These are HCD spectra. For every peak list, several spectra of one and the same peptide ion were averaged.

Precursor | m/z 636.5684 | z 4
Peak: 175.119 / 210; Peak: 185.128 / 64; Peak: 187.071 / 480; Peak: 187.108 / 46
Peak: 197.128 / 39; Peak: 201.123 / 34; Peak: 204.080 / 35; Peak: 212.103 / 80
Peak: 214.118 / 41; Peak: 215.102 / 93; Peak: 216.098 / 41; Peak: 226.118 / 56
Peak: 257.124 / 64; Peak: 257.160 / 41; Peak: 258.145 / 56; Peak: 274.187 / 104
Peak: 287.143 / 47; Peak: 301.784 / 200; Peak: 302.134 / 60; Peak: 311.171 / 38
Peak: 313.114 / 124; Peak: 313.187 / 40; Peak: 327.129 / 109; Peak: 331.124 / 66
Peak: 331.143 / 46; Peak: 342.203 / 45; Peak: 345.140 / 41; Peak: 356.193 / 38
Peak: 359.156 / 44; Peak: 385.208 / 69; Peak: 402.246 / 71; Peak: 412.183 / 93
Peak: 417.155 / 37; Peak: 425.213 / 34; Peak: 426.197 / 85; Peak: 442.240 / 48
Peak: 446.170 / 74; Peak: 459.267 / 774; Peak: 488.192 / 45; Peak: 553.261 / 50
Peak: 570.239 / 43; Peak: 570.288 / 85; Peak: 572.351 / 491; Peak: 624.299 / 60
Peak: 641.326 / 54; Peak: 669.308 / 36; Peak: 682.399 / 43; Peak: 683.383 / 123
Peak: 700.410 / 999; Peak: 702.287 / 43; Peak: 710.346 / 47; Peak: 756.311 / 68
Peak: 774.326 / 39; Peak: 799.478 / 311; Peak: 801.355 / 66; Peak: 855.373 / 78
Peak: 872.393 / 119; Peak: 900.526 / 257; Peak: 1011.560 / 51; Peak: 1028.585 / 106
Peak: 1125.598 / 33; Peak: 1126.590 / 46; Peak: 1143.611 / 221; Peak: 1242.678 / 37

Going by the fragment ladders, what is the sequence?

With a charge of 4+, the precursor at m/z 636.5684 amounts to 2542.244 Da as a neutral molecule.

For the y series, read from the C-terminus and start from water plus a proton (19.018):
y1 175.119: +156.101 = R
y2 274.187: +99.068 = V
y3 402.246: +128.059 = Q
y4 459.267: +57.021 = G
y5 572.351: +113.084 = L/I
y6 700.410: +128.059 = Q
y7 799.478: +99.068 = V
y8 900.526: +101.048 = T
y9 1028.585: +128.059 = Q
y10 1143.611: +115.026 = D
y11 1242.678: +99.067 = V
Delta mass, final y ion to intact peptide (MH+): 1300.57 = a gap that this step does not resolve

b series, read from the N-terminus, beginning at a proton (1.007):
b(n) 187.071: +186.064 = possibly W, or A + D, or E + G
b(n) 385.208: +198.137 = perhaps V + V
b(n) 570.288: +185.080 = possibly A + N, or G + Q
b(n) 641.326: +71.038 = A
b(n) 801.355: +160.029 = possibly C + G
b(n) 872.393: +71.038 = A

From b 872.393, y 1242.678 and the neutral mass: 429.19 = a gap that this step does not resolve

The steps fix {186.064}{198.137}{185.080}A{160.029}A{429.19}VDQTVQLGQVR, where a mass stands for residues that they leave open. L is written for L/I.

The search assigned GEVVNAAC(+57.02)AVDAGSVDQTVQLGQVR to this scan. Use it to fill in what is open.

The gap of 186.064 is GE, calculated 186.064.
The gap of 198.137 is VV, calculated 198.137.
The gap of 185.080 is NA, calculated 185.080.
The gap of 160.029 is C(+57.02), calculated 160.031.
The gap of 429.19 is VDAGS, calculated 429.186.
Total: 2542.245 Da calculated, 2542.244 Da from the precursor.

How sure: very strong, 99%
Annotated peaks: 175.12 is y1+; 187.07 is b2+; 187.11 is int SV; 201.12 is int TV; 214.12 is int VN; 215.10 is int VD; 216.10 is int AGS; 257.12 is int NAA; 257.16 is y2-NH3+; 258.15 is a3+; 274.19 is y2+; 302.13 is int SVD; 313.19 is int VVN; 327.13 is int DQT-H2O; 331.12 is int DAGS; 331.14 is int C(+57.02)AV; 345.14 is int DQT; 356.19 is int VNAA; 359.16 is int GSVD; 385.21 is b4+; 402.25 is y3+; 417.16 is int NAAC(+57.02); 442.24 is y4-NH3+; 446.17 is int C(+57.02)AVD; 459.27 is y4+; 553.26 is b6-NH3+; 570.29 is b6+; 572.35 is y5+; 624.30 is b7-NH3+; 641.33 is b7+; 683.38 is y6-NH3+; 700.41 is y6+; 799.48 is y7+; 801.36 is b8+; 855.37 is b9-NH3+; 872.39 is b9+; 900.53 is y8+; 1011.56 is y9-NH3+; 1028.59 is y9+; 1125.60 is y10-H2O+; 1126.59 is y10-NH3+; 1143.61 is y10+; 1242.68 is y11+